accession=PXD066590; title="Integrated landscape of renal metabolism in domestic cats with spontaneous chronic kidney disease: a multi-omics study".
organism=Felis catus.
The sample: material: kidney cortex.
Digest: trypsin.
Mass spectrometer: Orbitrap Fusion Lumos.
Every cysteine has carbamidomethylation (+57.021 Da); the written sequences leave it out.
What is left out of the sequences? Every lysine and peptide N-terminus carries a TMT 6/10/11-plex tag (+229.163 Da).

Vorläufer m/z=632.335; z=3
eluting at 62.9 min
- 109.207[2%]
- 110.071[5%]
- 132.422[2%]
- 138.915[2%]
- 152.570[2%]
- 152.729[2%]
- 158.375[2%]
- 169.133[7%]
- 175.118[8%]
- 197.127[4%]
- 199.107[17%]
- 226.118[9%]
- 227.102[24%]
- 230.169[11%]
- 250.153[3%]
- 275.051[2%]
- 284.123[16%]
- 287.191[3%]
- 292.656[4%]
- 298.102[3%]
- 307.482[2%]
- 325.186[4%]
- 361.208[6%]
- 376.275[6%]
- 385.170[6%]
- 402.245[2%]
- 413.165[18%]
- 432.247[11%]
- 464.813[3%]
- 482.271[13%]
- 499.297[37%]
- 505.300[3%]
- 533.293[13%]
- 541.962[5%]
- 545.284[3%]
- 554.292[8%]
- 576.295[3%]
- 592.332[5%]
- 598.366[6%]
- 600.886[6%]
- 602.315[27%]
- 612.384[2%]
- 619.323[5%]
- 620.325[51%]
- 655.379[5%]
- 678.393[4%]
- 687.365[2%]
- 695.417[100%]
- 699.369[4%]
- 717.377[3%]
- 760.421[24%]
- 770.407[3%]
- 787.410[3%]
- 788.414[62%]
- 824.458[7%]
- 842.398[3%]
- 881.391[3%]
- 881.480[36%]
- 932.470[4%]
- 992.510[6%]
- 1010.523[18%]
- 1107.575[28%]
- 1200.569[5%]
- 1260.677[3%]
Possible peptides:
1. MATSPAPEGEPVPQVR (near certain)
Modifications: only the fixed ones
Chemical formula: C79[13C]4H136N21[15N]O26S
Explained intensity: 87%
Backbone bonds with an ion: 14 of 15
Measured neutral mass: 1893.983 Da
Fragment matches:
695.417: y6
788.414: b6
620.325: b4
499.297: y4
881.480: y8
1107.575: y10
602.315: b4-18
760.421: a6
227.102: internal PE
413.165: internal PEGE
1010.523: y9
199.107: internal PE-28
284.123: internal PEG
482.271: y4-17
533.293: b3
432.247: b2
230.169: tag ion
226.118: internal PQ
175.118: y1
554.292: y10^2
169.133: internal PV-28
824.458: y7
598.366: y5
361.208: b1
992.510: y9-18
1200.569: b10
592.332: a4
699.369: b5-18
197.127: internal PV
325.186: internal VPQ
678.393: y6-17
545.284: y10-18^2
250.153: y4^2
717.377: b5
770.407: b6-18
505.300: a3
402.245: y3